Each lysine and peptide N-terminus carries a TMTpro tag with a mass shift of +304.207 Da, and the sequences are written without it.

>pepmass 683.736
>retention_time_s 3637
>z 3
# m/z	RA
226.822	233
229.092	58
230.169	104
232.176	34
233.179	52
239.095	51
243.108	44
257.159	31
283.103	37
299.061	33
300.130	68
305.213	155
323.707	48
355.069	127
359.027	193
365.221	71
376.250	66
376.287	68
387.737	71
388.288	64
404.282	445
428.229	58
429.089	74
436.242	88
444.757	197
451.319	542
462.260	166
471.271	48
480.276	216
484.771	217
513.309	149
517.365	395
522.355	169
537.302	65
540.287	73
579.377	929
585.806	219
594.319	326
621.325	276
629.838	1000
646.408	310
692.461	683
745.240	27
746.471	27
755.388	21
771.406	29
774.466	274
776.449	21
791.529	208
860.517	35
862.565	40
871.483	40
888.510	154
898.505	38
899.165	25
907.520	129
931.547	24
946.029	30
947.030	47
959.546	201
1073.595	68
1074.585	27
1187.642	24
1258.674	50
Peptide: VIEQNANNAVIGAK (0.99)
Formula: C77[13C]14H155N21[15N]4O27
Theoretical neutral mass: 2048.1875 Da
Explained intensity: 51%
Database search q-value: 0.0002
Taxon: Bdellovibrio bacteriovorus
Order not fixed by the main ion series: none
Marked peaks: internal-NN (229.092) | internal-QN (243.108) | internal-NAN (300.130) | intact tag (305.213) | a1+ (376.287) | b1+ (404.282) | y1+ (451.319) | b2+ (517.365) | y2+ (522.355) | y3+ (579.377) | b3+ (646.408) | y4+ (692.461) | a4+ (746.471) | b4+ (774.466) | y5+ (791.529) | a5+ (860.517) | y6+ (862.565) | b5-NH3+ (871.483) | b5+ (888.510) | a6+ (931.547) | b6+ (959.546) | b7+ (1073.595) | b9+ (1258.674)

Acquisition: organism=Bdellovibrio bacteriovorus HD100. Digestion of the proteins employed trypsin. Acquisition was done on Orbitrap Fusion Lumos.